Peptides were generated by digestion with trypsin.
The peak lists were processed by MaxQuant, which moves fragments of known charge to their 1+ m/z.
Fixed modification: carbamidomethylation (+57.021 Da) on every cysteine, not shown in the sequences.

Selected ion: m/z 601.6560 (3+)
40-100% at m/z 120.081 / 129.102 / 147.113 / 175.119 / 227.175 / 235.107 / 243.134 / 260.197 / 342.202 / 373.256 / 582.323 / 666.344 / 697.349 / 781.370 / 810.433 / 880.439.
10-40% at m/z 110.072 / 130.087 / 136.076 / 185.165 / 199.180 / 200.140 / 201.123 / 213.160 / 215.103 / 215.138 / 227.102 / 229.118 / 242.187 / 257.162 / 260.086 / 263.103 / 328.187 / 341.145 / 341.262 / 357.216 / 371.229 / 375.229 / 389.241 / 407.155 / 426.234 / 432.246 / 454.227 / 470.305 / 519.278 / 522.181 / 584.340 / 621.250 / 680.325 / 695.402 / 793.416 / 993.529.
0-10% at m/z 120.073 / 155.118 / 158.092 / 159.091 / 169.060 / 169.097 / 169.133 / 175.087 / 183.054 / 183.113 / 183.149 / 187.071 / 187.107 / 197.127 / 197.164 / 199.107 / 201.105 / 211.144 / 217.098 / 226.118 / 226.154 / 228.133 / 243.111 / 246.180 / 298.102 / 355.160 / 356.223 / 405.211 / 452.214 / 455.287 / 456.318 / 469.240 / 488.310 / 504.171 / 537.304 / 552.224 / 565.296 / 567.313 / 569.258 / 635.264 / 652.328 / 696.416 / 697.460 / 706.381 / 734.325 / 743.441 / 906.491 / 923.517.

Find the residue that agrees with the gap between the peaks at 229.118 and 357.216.
Spacing 128.098 -> lysine (K), residue mass 128.095.

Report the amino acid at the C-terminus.
Lysine, written K.

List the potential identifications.
DIKPENILVDFSGDLK (prob. 0.99)

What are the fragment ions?
immonium F: 120.081
y1-H2O: 129.102
y1-NH3: 130.087
y1: 147.113
LV-CO internal: 185.165
VD-CO internal: 187.107
PE-CO internal: 199.107
IL-CO internal: 199.180
NI-CO internal: 200.140
a2: 201.123
LV internal: 213.160
VD internal: 215.103
FS-H2O internal: 217.098
KP internal: 226.154
PE internal: 227.102
IL internal: 227.175
NI internal: 228.133
b2: 229.118
FS internal: 235.107
y2-H2O: 242.187
SGD internal: 260.086
y2: 260.197
DF internal: 263.103
LVD internal: 328.187
PEN internal: 341.145
b3: 357.216
y3: 375.229
DFSG internal: 407.155
y4: 432.246
PENI internal: 454.227
KPEN internal: 469.240
y5: 519.278
b5-H2O: 565.296
PENIL internal: 567.313
y6: 666.344
b6-NH3: 680.325
b6: 697.349
y7: 781.370
b7-NH3: 793.416
b7: 810.433
y8: 880.439
b8-NH3: 906.491
b8: 923.517
y9: 993.529

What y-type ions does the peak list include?
y1, y2, y3, y4, y5, y6, y7, y8 and y9.

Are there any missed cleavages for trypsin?
None present.

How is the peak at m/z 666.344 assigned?
Assignment for m/z 666.344: y6, i.e. the last 6 residues (FSGDLK), charge 1+.

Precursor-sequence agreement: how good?
Since the calculated m/z is 601.6560, the error works out to 0.0 ppm.